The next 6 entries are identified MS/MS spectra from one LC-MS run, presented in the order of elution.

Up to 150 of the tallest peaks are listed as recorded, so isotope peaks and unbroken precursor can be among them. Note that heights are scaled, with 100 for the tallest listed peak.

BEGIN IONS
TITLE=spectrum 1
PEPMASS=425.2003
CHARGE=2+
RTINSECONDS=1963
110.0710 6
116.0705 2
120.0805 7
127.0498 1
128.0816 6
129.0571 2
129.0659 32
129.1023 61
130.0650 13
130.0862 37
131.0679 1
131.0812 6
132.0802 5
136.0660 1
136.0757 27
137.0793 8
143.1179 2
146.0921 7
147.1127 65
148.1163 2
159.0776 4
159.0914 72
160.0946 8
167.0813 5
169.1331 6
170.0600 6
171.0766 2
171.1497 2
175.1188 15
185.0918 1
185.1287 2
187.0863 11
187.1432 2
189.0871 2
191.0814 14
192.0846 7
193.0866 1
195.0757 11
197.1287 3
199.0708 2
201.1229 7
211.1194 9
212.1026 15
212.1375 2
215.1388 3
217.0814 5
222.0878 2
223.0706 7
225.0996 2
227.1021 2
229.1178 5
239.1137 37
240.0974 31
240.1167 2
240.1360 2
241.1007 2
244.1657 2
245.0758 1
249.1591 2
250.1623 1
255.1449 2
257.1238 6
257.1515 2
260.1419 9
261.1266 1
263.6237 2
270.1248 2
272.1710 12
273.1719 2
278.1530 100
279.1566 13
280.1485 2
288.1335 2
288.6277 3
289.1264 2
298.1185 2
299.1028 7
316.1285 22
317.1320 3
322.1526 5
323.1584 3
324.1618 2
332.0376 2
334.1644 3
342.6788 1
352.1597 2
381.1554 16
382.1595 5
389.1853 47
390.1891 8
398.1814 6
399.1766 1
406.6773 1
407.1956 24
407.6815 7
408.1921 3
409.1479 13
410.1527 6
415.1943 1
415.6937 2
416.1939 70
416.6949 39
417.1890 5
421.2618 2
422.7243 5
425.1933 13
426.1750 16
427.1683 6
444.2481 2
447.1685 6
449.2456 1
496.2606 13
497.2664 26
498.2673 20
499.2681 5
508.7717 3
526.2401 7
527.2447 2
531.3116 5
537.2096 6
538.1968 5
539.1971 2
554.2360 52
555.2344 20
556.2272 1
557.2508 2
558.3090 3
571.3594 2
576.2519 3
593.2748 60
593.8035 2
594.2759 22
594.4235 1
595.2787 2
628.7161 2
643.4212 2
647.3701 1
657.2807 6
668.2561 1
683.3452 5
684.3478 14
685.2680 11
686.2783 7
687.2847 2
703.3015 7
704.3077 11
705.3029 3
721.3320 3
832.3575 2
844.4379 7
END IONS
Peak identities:
278.1530	y2
159.0914	imm(W)
416.1939	p-H2O++
147.1127	y1
129.1023	y1-H2O
593.2748	y4
554.2360	b4-H2O
389.1853	y3-H2O
416.6949	p-H2O++ isotope
130.0862	y1-NH3
239.1137	b2-H2O
240.0974	b2-NH3
407.1956	y3
316.1285	int. WE
594.2759	y4 isotope
555.2344	b4-H2O isotope
279.1566	y2 isotope
704.3077	y5-NH3
260.1419	y2-H2O
390.1891	y3-H2O isotope
160.0946	imm(W) isotope
447.1685	int. WEM
257.1238	b2
317.1320	int. WE isotope
721.3320	y5
576.2519	y4-NH3
288.6277	y4-NH3++
595.2787	y4 2nd isotope
241.1007	b2-NH3 isotope
148.1163	y1 isotope
240.1167	b2-H2O isotope
288.1335	y4-H2O++
298.1185	int. WE-H2O
289.1264	y4-NH3++ isotope
261.1266	y2-NH3
First choice: QQWEMK (99%)
Chemical formula: C37H56N10O11S
Theoretical neutral mass: 848.3851 Da
Share of listed intensity explained: 58%
Organism: Homo sapiens
Stretches of unproven order: none

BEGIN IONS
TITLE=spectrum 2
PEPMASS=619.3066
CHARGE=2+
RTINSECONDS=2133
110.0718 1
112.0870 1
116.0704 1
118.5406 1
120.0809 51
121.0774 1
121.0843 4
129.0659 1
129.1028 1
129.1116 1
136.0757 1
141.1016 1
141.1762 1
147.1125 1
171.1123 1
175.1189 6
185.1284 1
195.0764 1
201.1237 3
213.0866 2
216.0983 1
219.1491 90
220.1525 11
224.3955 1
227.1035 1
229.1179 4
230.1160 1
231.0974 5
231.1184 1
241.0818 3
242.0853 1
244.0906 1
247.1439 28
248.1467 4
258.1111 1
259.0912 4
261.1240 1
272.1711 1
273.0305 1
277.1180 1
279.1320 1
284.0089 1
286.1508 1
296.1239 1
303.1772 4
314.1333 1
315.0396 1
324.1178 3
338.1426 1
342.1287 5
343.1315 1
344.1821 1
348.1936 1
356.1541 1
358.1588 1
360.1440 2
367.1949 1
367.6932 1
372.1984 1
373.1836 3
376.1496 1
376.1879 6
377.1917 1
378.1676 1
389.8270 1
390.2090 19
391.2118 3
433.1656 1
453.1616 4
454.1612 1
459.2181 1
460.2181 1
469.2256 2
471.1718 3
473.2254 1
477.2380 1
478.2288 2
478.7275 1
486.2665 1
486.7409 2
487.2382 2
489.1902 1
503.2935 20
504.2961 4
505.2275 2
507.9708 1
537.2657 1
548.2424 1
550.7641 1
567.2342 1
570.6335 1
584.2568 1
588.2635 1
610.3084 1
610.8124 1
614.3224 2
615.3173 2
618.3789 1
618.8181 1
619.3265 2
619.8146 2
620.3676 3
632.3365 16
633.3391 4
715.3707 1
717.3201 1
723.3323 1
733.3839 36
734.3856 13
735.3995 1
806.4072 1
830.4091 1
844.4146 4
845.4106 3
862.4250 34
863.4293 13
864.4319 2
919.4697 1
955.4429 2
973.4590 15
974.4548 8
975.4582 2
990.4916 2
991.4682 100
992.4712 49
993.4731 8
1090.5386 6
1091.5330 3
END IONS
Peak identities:
991.4682	y8
219.1491	a2
120.0809	imm(F)
992.4712	y8 isotope
733.3839	y6
862.4250	y7
247.1439	b2
503.2935	y4
390.2090	y3
632.3365	y5
973.4590	y8-H2O
734.3856	y6 isotope
863.4293	y7 isotope
220.1525	a2 isotope
974.4548	y8-H2O isotope
993.4731	y8 2nd isotope
175.1189	y1
376.1879	b3
1090.5386	y9
231.0974	int. ET
844.4146	y7-H2O
504.2961	y4 isotope
259.0912	int. Q(deam)E
633.3391	y5 isotope
248.1467	b2 isotope
303.1772	y2
229.1179	int. VQ(deam)
121.0843	imm(F) isotope
1091.5330	y9 isotope
373.1836	y3-NH3
241.0818	int. Q(deam)E-H2O
391.2118	y3 isotope
845.4106	y7-H2O isotope
201.1237	int. LS
213.0866	int. ET-H2O
975.4582	y8-H2O 2nd isotope
864.4319	y7 2nd isotope
505.2275	b4
614.3224	y5-H2O
286.1508	y2-NH3
358.1588	int. VQ(deam)E
486.2665	y4-NH3
216.0983	int. SQ
715.3707	y6-H2O
588.2635	b5-H2O
377.1917	b3 isotope
344.1821	int. TEL
348.1936	a3
372.1984	y3-H2O
367.1949	y6++
473.2254	int. ETEL
367.6932	y6++ isotope
242.0853	int. Q(deam)E-H2O isotope
112.0870	imm(R-NH3)
First choice: FVQ(deam)ETELSQR (99%)
Chemical formula: C53H84N14O20
Theoretical neutral mass: 1236.5986 Da
Share of listed intensity explained: 90%
Organism: Homo sapiens
Stretches of unproven order: none

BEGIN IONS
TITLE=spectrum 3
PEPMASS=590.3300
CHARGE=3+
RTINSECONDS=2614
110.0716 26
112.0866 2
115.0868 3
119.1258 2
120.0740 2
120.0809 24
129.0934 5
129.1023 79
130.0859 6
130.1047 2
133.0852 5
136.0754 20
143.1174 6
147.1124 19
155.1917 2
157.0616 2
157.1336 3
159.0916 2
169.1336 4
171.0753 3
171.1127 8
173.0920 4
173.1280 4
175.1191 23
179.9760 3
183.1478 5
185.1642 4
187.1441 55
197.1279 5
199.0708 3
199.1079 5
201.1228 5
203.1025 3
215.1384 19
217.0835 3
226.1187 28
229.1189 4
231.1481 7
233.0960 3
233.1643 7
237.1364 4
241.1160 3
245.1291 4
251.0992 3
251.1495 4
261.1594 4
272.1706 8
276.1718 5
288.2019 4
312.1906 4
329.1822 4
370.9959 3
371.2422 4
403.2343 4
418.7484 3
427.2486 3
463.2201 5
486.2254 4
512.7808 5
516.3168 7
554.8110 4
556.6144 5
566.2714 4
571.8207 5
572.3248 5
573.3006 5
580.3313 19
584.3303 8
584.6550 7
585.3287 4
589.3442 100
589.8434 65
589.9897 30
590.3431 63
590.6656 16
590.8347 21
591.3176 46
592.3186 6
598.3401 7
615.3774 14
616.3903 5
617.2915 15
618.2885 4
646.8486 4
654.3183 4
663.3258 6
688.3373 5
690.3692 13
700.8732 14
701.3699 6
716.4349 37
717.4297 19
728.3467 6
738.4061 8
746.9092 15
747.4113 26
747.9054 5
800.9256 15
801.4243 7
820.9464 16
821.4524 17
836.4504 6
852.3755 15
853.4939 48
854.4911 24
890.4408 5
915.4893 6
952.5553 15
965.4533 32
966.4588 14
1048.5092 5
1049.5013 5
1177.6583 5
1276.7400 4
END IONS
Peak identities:
853.4939	y7
716.4349	y6
747.4113	y13++ isotope
110.0716	imm(H)
120.0809	imm(F)
854.4911	y7 isotope
175.1191	y1
580.3313	y10-H2O++
746.9092	y13++
952.5553	y8
615.3774	y5
690.3692	y12++
738.4061	y13-NH3++
584.3303	p-NH3+++
516.3168	y4
915.4893	b8
836.4504	y7-NH3
463.2201	int. FLSD
276.1718	b2
1177.6583	y10
573.3006	b5-H2O
646.8486	y11++
403.2343	y3
371.2422	b3-H2O
427.2486	y7++
112.0866	imm(R-NH3)
First choice: KFLSDPQVHTVLVER picked at isotope +1 (90%)
Chemical formula: C80H130N22O23
Theoretical neutral mass: 1766.9679 Da
Share of listed intensity explained: 26%
Organism: Homo sapiens
Stretches of unproven order: K1-F2, P6-Q7, V13-E14

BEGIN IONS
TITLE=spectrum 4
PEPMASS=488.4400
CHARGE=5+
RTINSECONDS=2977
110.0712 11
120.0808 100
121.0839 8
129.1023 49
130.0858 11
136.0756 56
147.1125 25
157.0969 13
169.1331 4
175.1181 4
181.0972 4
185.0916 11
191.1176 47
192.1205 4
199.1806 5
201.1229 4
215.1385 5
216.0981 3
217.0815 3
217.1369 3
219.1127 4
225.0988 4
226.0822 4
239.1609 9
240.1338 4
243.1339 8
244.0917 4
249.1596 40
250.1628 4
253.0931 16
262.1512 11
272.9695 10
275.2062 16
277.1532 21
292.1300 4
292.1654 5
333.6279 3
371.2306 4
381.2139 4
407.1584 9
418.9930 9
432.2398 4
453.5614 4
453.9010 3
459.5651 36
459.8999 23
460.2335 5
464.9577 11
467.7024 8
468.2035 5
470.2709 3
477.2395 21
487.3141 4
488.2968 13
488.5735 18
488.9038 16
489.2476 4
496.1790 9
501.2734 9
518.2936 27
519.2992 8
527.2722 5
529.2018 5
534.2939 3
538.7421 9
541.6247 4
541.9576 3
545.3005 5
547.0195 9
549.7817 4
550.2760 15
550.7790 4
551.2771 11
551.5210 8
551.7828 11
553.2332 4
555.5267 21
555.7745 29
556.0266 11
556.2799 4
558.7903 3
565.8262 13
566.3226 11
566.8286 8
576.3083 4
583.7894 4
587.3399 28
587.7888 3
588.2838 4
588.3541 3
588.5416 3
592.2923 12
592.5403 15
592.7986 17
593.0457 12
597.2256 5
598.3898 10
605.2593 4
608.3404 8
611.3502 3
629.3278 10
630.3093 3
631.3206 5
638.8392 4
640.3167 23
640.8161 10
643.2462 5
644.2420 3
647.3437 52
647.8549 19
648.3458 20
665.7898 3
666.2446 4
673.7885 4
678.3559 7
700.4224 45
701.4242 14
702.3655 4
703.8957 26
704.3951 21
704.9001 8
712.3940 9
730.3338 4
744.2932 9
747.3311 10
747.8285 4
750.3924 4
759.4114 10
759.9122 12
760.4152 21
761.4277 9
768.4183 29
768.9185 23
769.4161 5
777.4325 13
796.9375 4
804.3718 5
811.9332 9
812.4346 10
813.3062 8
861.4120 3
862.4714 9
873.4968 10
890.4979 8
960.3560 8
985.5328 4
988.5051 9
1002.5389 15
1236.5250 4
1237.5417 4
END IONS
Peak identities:
120.0808	imm(F)
136.0756	imm(Y)
647.3437	y5
129.1023	y1-H2O
191.1176	a2
768.4183	y12++
518.2936	y4
703.8957	y11++
147.1125	y1
768.9185	y12++ isotope
704.3951	y11++ isotope
760.4152	y6
648.3458	y5 isotope
275.2062	y2
1002.5389	y8
565.8262	y9++
759.9122	y12-NH3++
566.3226	y9++ isotope
110.0712	imm(H)
130.0858	y1-NH3
759.4114	y12-H2O++
873.4968	y7
629.3278	y5-H2O
812.4346	y13++ isotope
501.2734	y4-NH3
811.9332	y13++
862.4714	y14++
566.8286	y9++ 2nd isotope
519.2992	y4 isotope
121.0839	imm(F) isotope
704.9001	y11++ 2nd isotope
769.4161	y12++ 2nd isotope
529.2018	int. FDHE
219.1127	b2
192.1205	a2 isotope
371.2306	int. KEL
541.6247	y13+++
985.5328	y8-NH3
638.8392	y10-NH3++
630.3093	y5-NH3
534.2939	int. ELYK
541.9576	y13+++ isotope
First choice: AFDHEN(deam)TSELYKELLENEKK (95%)
Chemical formula: C107H164N26O39
Theoretical neutral mass: 2437.1649 Da
Share of listed intensity explained: 43%
Organism: Homo sapiens
Stretches of unproven order: A1-F2, D3-N6, L10-Y11, N17-E18

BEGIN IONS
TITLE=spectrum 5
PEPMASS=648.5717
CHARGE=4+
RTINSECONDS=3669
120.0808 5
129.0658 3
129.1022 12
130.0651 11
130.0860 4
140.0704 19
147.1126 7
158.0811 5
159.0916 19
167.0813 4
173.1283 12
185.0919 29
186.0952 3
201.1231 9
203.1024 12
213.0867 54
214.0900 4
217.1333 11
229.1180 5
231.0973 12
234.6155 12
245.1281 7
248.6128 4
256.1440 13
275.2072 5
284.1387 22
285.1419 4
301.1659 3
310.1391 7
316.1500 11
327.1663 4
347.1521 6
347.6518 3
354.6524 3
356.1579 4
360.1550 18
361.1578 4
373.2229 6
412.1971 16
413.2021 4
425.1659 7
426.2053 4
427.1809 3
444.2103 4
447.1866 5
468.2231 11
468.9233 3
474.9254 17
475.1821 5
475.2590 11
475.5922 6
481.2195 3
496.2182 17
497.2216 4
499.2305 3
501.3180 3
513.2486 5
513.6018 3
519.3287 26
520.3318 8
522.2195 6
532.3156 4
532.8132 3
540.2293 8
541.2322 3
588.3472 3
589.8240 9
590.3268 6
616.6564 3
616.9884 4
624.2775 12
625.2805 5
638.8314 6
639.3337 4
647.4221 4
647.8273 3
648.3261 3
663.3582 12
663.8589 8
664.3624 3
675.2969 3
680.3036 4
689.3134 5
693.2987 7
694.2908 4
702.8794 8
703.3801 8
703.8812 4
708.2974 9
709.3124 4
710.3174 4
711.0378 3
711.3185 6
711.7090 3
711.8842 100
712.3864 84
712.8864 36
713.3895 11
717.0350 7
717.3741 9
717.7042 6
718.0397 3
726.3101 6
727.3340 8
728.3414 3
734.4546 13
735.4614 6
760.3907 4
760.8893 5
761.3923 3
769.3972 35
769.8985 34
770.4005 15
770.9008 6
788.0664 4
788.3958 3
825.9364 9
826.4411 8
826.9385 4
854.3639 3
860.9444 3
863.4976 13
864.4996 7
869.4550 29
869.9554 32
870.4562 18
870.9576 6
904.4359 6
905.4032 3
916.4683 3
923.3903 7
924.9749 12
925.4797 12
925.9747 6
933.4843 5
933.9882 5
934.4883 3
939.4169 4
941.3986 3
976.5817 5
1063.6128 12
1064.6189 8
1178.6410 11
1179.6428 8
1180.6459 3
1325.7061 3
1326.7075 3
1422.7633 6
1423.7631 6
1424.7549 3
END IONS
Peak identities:
711.8842	y12++
712.3864	y12++ isotope
213.0867	b2-H2O
712.8864	y12++ 2nd isotope
769.3972	y13++
769.8985	y13++ isotope
869.9554	y15++ isotope
869.4550	y15++
519.3287	y4
284.1387	int. PW
159.0916	imm(W)
870.4562	y15++ 2nd isotope
360.1550	int. DPF
474.9254	y12+++
496.2182	int. PDPW
412.1971	int. PWQ
770.4005	y13++ 2nd isotope
256.1440	int. PW-CO
734.4546	y6
863.4976	y7
231.0973	b2
624.2775	int. PDPWQ
924.9749	y16-NH3++
203.1024	a2
1063.6128	y9
663.3582	y11++
173.1283	int. SL-CO
129.1022	y1-H2O
925.4797	y16-NH3++ isotope
475.2590	y12+++ isotope
1178.6410	y10
217.1333	int. PF-CO
713.3895	y12++ 3rd isotope
316.1500	int. SLD
825.9364	y14++
201.1231	int. SL
717.3741	y18+++ isotope
589.8240	y10++
708.2974	b6-H2O
520.3318	y4 isotope
702.8794	y12-H2O++
663.8589	y11++ isotope
826.4411	y14++ isotope
703.3801	y12-H2O++ isotope
540.2293	b5
1179.6428	y10 isotope
1064.6189	y9 isotope
147.1126	y1
923.3903	b8-H2O
717.0350	y18+++
245.1281	int. PF
310.1391	b3-H2O
425.1659	b4-H2O
864.4996	y7 isotope
1422.7633	y12
770.9008	y13++ 3rd isotope
475.5922	y12+++ 2nd isotope
373.2229	int. KPF
870.9576	y15++ 3rd isotope
1423.7631	y12 isotope
925.9747	y16-NH3++ 2nd isotope
735.4614	y6 isotope
717.7042	y18+++ 2nd isotope
726.3101	b6
522.2195	b5-H2O
590.3268	y10++ isotope
625.2805	int. PDPWQ isotope
933.9882	y16++ isotope
933.4843	y16++
475.1821	int. DPFD
976.5817	y8
229.1180	int. LD
447.1866	int. PFDS
689.3134	int. PFDSLE
275.2072	y2
120.0808	imm(F)
760.8893	y13-NH3++
413.2021	int. SLDP
444.2103	int. QSLD
826.9385	y14++ 2nd isotope
214.0900	b2-H2O isotope
760.3907	y13-H2O++
285.1419	int. PW isotope
532.3156	y9++
497.2216	int. PDPW isotope
130.0860	y1-NH3
361.1578	int. DPF isotope
703.8812	y12-H2O++ 2nd isotope
664.3624	y11++ 2nd isotope
860.9444	y15-NH3++
941.3986	b8
934.4883	y16++ 2nd isotope
1325.7061	y11
1326.7075	y11 isotope
1180.6459	y10 2nd isotope
718.0397	y18+++ 3rd isotope
499.2305	int. PWQS
854.3639	b7
532.8132	y9++ isotope
1424.7549	y12 2nd isotope
761.3923	y13-NH3++ isotope
501.3180	y4-H2O
541.2322	b5 isotope
First choice: ETPDPWQSLDPFDSLESKPFKK (99%)
Chemical formula: C119H175N27O38
Theoretical neutral mass: 2590.2591 Da
Share of listed intensity explained: 82%
Organism: Homo sapiens
Stretches of unproven order: E1-T2, P3-D4, S17-K18, P19-F20

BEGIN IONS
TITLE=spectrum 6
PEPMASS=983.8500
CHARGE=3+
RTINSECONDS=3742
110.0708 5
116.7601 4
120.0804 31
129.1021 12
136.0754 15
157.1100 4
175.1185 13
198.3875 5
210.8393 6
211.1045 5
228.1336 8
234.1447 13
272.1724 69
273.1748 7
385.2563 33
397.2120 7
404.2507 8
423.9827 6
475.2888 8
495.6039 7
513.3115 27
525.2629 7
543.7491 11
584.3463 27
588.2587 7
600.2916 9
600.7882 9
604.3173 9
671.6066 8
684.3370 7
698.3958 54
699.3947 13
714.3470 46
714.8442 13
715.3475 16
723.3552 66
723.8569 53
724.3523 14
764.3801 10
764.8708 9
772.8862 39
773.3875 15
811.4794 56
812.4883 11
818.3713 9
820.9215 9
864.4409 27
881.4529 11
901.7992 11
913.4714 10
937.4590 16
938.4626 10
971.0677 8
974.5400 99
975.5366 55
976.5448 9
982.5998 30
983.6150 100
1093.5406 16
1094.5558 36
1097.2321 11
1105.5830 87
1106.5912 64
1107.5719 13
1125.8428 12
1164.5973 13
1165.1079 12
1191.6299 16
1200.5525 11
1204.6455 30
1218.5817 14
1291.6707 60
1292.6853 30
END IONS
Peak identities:
974.5400	y8
1105.5830	y9
272.1724	y2
723.3552	b13++
1106.5912	y9 isotope
1291.6707	y11
811.4794	y7
975.5366	y8 isotope
698.3958	y6
723.8569	b13++ isotope
714.3470	b13-H2O++
772.8862	b14++
385.2563	y3
120.0804	imm(F)
1292.6853	y11 isotope
1204.6455	y10
513.3115	y4
864.4409	b16-NH3++
584.3463	y5
715.3475	b13-H2O++ 2nd isotope
773.3875	b14++ isotope
136.0754	imm(Y)
724.3523	b13++ 2nd isotope
714.8442	b13-H2O++ isotope
175.1185	y1
699.3947	y6 isotope
812.4883	y7 isotope
1200.5525	b11-NH3
543.7491	b10-H2O++
764.3801	b14-NH3++
913.4714	b17-H2O++
820.9215	b15-NH3++
600.7882	b11-NH3++
600.2916	b11-H2O++
976.5448	y8 2nd isotope
228.1336	b2
684.3370	b6
273.1748	y2 isotope
211.1045	b2-NH3
First choice: QVDQGRGFESILDVLSVMYINAQLPR picked at isotope +1 (90%)
Chemical formula: C130H210N36O40S
Theoretical neutral mass: 2947.5226 Da
Share of listed intensity explained: 72%
Organism: Homo sapiens
Stretches of unproven order: Q1-V2, D3-R6, G7-D13

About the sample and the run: Source organism: Homo sapiens. Digest: trypsin. The fragmentation method was HCD.